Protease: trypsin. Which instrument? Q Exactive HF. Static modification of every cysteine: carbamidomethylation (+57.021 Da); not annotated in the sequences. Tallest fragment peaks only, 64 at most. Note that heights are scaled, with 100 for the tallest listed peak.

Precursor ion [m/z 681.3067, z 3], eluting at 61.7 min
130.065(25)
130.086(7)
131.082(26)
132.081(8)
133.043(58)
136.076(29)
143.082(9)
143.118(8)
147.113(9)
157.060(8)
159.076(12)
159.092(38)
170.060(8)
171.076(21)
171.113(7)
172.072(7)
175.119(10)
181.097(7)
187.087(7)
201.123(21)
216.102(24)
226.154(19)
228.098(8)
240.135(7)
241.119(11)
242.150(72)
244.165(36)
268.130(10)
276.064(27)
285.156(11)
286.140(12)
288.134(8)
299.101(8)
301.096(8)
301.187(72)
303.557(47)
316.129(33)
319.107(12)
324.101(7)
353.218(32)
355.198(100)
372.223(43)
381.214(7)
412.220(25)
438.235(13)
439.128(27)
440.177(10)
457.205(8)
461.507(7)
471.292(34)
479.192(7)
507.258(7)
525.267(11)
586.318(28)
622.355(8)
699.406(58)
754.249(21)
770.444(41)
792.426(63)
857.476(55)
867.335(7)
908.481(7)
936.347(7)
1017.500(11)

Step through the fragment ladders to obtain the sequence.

At charge 3+, a precursor m/z of 681.3067 gives a neutral mass of 2040.898 Da.

y ladder (C-terminus first), start = water + proton (19.018):
y1 147.113: +128.095 = K
y2 244.165: +97.052 = P
y3 301.187: +57.022 = G
y4 372.223: +71.036 = A
y5 471.292: +99.069 = V
y6 586.318: +115.026 = D
y7 699.406: +113.088 = L/I
y8 770.444: +71.038 = A
y9 857.476: +87.032 = S
y10 1017.500: +160.024 = C(+57.02)
What remains between the final y ion and the whole peptide (MH+)? 1024.41 = an open gap

b series, read from the N-terminus, beginning at a proton (1.007):
b2 316.129: +315.122 = possibly E + W (order not shown)
b3 479.192: +163.063 = Y
b5 754.249: +275.057 = possibly C(+57.02) + D (order not shown)
b6 867.335: +113.086 = L/I

From b 867.335, y 1017.500 and the neutral mass: 158.08 = possibly A + S, or G + T (order not shown)

Result: [gap 315.122]Y[gap 275.057]L[gap 158.08]CSALDVAGPK, incomplete where a mass is shown. Leu and Ile weigh the same, so both are written L.

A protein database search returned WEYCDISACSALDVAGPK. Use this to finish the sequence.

- WE: calculated 315.122, observed 315.122
- C[Carbamidomethyl]D: calculated 275.058, observed 275.057
- SA: calculated 158.069, observed 158.08
The whole peptide comes to 2040.892 Da, against 2040.898 measured.

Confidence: 0.99
Annotated peaks: 147.113 is y1 +K, 244.165 is y2 +P, 301.187 is y3 +G, 372.223 is y4 +A, 471.292 is y5 +V, 586.318 is y6 +D, 699.406 is y7 +L, 770.444 is y8 +A, 857.476 is y9 +S, 1017.500 is y10 +C, 316.129 is b2 +WE, 479.192 is b3 +Y, 754.249 is b5 +CD, 867.335 is b6 +I, 130.086 is y1-NH3, 226.154 is y2-H2O, 355.198 is y4-NH3, 936.347 is b7-H2O, 288.134 is a2, 131.082 is SA-CO internal, 143.118 is VA-CO internal, 159.076 is SA internal, 171.113 is VA internal, 201.123 is IS internal, 276.064 is CD internal, 286.140 is DVA internal, 301.096 is SAC-H2O internal, 319.107 is SAC internal, 324.101 is YC internal, 439.128 is YCD internal, 133.043 is C(cam) immonium, 136.076 is Y immonium, 159.092 is W immonium